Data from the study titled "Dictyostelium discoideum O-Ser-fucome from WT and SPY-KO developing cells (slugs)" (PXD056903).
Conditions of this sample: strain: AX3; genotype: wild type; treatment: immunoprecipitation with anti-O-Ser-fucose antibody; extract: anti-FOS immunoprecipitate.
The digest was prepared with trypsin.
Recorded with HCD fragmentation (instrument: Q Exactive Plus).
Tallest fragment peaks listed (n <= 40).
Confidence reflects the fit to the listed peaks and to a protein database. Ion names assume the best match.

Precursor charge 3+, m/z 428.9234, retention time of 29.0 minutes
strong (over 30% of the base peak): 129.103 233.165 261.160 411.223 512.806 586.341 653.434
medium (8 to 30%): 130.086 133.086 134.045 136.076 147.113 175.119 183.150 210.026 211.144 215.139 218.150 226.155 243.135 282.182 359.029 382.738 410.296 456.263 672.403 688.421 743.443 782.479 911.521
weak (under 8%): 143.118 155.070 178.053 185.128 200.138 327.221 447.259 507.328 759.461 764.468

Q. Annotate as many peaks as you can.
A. y1 +K (147.113); y2 +A (218.150); y6 (653.434); y6++ (327.221); y7 +E (782.479); y8 +E (911.521); y8++ (456.263); y9++ +L (512.806); y10++ +F (586.341); b2 +IF (261.160); y1-H2O (129.103); y1-NH3 (130.086); y2-H2O (200.138); y7-H2O (764.468); y7-H2O++ (382.738); y8-H2O++ (447.259); a2 (233.165); int. PI-CO (183.150); int. IA (185.128); int. PI (211.144); int. LE-CO (215.139); int. PK (226.155); int. LE (243.135); int. PIA (282.182); int. PKPIA (507.328)

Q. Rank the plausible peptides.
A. IFLEEPKPIAK - confident

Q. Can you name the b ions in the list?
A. b2.

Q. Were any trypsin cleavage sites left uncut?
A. The peptide contains none.